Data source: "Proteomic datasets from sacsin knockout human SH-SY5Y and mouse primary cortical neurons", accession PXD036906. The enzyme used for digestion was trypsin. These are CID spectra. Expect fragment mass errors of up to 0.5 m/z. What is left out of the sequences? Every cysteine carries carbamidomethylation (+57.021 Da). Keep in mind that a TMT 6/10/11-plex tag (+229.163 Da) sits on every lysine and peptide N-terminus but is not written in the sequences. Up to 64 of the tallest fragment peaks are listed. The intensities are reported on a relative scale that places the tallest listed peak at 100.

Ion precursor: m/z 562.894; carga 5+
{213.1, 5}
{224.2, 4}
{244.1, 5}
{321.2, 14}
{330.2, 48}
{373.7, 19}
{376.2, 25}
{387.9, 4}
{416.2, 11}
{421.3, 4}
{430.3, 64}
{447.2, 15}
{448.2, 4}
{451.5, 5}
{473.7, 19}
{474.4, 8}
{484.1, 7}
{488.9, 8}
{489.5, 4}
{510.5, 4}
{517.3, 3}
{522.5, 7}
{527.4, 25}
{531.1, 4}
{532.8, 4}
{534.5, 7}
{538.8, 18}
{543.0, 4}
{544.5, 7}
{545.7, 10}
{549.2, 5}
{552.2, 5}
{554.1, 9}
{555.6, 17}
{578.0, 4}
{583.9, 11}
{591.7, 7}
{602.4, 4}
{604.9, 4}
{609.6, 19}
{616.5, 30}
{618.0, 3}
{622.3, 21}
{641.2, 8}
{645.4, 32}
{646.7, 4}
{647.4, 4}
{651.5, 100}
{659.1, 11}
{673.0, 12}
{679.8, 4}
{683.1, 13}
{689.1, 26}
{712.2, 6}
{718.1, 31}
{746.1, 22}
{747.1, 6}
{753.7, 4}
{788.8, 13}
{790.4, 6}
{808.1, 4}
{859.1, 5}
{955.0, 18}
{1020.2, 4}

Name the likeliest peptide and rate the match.
1. ICDQISDAVLDAHLQQDPDAK | almost certain, 99%

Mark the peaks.
m/z 376.2: y1
m/z 447.2: y2
m/z 659.1: y4
m/z 330.2: y4^2
m/z 790.4: y12^2
m/z 527.4: y12^3
m/z 583.9: y14^3
m/z 622.3: y15^3
m/z 651.5: y16^3
m/z 689.1: y17^3
m/z 746.1: b4
m/z 373.7: b4^2
m/z 430.3: b5^2
m/z 473.7: b6^2
m/z 673.0: b10^2
m/z 955.0: b15^2
m/z 645.4: y16-H2O^3
m/z 616.5: b9^2 or y15-H2O^3
m/z 448.2: y2 iso1
m/z 747.1: b4 iso1

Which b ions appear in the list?
b4, b5, b6, b10 and b15.

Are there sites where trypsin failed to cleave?
The peptide contains none.